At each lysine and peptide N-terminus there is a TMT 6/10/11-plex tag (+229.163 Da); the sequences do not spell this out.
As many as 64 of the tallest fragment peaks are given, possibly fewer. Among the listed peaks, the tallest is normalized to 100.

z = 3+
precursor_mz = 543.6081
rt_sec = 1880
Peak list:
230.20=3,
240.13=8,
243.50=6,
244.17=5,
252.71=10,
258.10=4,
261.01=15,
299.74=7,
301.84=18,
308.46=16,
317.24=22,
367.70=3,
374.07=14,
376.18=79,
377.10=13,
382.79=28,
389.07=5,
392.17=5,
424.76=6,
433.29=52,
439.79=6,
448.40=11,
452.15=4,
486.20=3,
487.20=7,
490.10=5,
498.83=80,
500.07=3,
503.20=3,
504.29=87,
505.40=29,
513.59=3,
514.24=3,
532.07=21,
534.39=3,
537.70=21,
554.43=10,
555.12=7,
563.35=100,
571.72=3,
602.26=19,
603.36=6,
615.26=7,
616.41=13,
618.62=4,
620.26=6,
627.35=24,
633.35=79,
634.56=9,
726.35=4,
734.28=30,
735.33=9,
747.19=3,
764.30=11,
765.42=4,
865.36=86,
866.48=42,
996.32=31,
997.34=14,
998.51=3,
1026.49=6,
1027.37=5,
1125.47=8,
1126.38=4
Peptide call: QDFNMMEQK, firm, 99%
PTMs: only the fixed ones | Formula: C64[13C]8H115N15[15N]2O21S2 | Precursor mass error: -4.9 ppm | Backbone bonds with an ion: 6 of 8 | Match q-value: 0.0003 | Taxon: Homo sapiens | Precursor neutral mass: 1627.802 Da | Order taken from the database: Q1-F3
Annotated peaks:
252.71,y2^2+
317.24,y3^2+
367.70,b4^2+
376.18,y1
377.10,y1 isotope
382.79,y4^2+
433.29,b5^2+
448.40,y5^2+
486.20,y2-18
487.20,y2-17
498.83,b6^2+
504.29,y2
537.70,prec-18^3+
554.43,b7-18^2+
563.35,b7^2+
602.26,b3-18
603.36,b3-18 isotope
615.26,y3-18
620.26,b3
627.35,b8^2+ or y8-18^2+
633.35,y3
734.28,b4
735.33,b4 isotope
764.30,y4
765.42,y4 isotope
865.36,b5
866.48,b5 isotope
996.32,b6
997.34,b6 isotope
1125.47,b7
1126.38,b7 isotope

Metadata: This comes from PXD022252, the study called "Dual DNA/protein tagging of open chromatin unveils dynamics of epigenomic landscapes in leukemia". Sample: Homo sapiens. The study introduces iDAPT, a combined transposase/peroxidase method that tags DNA and proteins at accessible chromatin, and uses iDAPT-MS to identify proteins bound to open chromatin. It was applied to human leukemia cell lines, including granulocytic differentiation of acute promyelocytic leukemia cells. Conditions are multiplexed by TMT labelling within each run. Conditions of this sample: material: nuclear lysate; extract: streptavidin enrichment of biotin-tagged chromatin proteins. Proteolysis was carried out with trypsin. Instrument and fragmentation method: LTQ Orbitrap, CID. Fragment m/z values are accurate only to about 0.5.